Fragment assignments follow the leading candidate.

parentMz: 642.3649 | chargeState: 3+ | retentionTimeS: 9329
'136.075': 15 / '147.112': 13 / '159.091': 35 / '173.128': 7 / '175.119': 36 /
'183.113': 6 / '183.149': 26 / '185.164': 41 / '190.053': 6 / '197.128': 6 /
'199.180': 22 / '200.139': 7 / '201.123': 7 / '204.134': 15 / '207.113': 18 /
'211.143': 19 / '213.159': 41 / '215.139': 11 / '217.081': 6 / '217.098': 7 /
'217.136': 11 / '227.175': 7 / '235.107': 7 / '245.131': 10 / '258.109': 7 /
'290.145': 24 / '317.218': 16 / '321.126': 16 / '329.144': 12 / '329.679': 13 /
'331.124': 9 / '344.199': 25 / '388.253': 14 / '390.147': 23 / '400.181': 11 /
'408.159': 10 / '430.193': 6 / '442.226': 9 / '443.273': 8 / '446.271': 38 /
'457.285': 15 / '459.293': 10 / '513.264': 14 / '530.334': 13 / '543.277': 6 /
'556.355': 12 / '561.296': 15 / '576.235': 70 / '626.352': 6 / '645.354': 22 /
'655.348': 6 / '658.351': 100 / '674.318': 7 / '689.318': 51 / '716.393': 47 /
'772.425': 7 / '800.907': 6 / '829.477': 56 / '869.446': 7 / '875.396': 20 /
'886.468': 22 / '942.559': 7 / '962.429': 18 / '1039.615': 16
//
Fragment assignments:
147.112,y1
204.134,y2
317.218,y3
388.253,y4
459.293,y5
530.334,y6
645.354,y7
716.393,y8
829.477,y9
942.559,y10
1039.615,y11
213.159,b2
344.199,b3
457.285,b4
556.355,b5
772.425,b7
886.468,b8
869.446,b8-NH3
185.164,a2
258.109,int ADA
329.144,int ADAA
331.124,int SEN
430.193,int VSEN
Shortlist:
1. IVMLVSENPLLADAAALGK (99%)
Formula: C86H149N21O26S
Error: +1.3 ppm
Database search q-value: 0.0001
From protein: Ankyrin repeat and MYND domain-containing protein 2 (Ankmy2, Q3TPE9)
Taxon: Mus musculus
Precursor neutral mass: 1924.073 Da
Order taken from the database: I1-V2, S6-E7

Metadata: This one is from Mus musculus. The sample: material: whole brain; genotype: microglia-specific Grb2 knockout (Cx3cr1-Cre Grb2 fl/fl); health: hydrocephalus. Digest: trypsin. Tandem mass spectra were obtained on Q Exactive Plus by means of HCD fragmentation.